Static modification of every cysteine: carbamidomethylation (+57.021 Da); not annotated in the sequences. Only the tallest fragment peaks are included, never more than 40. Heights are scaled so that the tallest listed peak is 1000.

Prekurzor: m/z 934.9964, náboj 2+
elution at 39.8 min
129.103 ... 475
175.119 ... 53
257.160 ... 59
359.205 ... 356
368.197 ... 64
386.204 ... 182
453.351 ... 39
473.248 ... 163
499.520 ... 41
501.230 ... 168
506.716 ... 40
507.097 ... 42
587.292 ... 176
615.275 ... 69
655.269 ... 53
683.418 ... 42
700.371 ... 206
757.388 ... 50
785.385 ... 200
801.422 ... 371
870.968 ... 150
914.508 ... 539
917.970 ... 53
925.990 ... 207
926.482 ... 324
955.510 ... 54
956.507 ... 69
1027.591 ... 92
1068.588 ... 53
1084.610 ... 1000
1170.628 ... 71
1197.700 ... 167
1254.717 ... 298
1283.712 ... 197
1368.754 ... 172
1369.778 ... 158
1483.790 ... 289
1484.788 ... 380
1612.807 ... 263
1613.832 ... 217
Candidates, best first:
  QKEDNGIGILTLNNPSR | 99%
Formula: C78H133N25O28; Theoretical neutral mass: 1867.9752 Da; Explained intensity: 76%; Cleavages seen: 15 of 16
Peak labels: 1084.61 y10, 914.51 y8, 1484.79 y14 iso1, 801.42 y7, 359.21 y3, 926.48 parent-NH3++, 1254.72 y12, 1483.79 y14, 925.99 parent-H2O++, 700.37 y6, 785.39 b7, 386.20 b3, 587.29 y5, 1368.75 y13, 501.23 b4, 1197.70 y11, 473.25 y4, 870.97 y16++, 1027.59 y9, 615.28 b5, 368.20 b3-H2O, 257.16 b2, 655.27 b6-NH3, 175.12 y1, 757.39 a7

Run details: Source organism: Homo sapiens. Tandem mass spectra were obtained by HCD.